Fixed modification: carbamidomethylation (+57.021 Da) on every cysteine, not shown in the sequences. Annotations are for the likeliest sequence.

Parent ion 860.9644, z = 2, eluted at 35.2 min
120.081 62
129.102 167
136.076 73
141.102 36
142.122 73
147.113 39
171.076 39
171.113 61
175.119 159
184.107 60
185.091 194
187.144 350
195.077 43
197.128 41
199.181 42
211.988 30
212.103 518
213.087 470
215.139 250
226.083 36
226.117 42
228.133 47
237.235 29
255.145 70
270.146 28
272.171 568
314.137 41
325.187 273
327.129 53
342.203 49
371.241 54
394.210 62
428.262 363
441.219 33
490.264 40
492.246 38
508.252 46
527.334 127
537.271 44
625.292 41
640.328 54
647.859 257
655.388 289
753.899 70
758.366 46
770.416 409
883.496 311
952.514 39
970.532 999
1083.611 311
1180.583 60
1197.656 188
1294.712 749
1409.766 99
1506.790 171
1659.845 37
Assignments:
175.119  y1
272.171  y2
371.241  y3
428.262  y4
527.334  y5
655.388  y6
770.416  y7
883.496  y8
970.532  y9
1083.611  y10
1197.656  y11
1294.712  y12
647.859  y12^2
1506.790  y14
753.899  y14^2
215.139  b2
255.145  y2-NH3
952.514  y9-H2O
197.128  b2-H2O
187.144  a2
184.107  internal PN-CO
185.091  internal PD-CO
212.103  internal PN
213.087  internal PD
228.133  internal NL
314.137  internal TPD
325.187  internal PNL
327.129  internal DPN
537.271  internal PDPNL
640.328  internal PNLSID
Ranking:
#1 ITPDPNLSIDQVGVPR - 0.99
Molecular formula: C75H125N21O25; Precursor mass error: -0.8 ppm; Cleavages seen: 13 of 15; Protein match: DNA-directed RNA polymerase II subunit RPB1 (POLR2A, P24928); Order not shown by the fragments: I1-T2, P3-D4

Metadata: The specimen is from Homo sapiens. Conditions of this sample: material: lung tissue; clinical group: lung squamous cell carcinoma tumor; method: label-free LC-MS/MS, Q Exactive, basic reversed-phase fractionation; fraction: bRPLC fraction 07. Method used for fragmentation: HCD.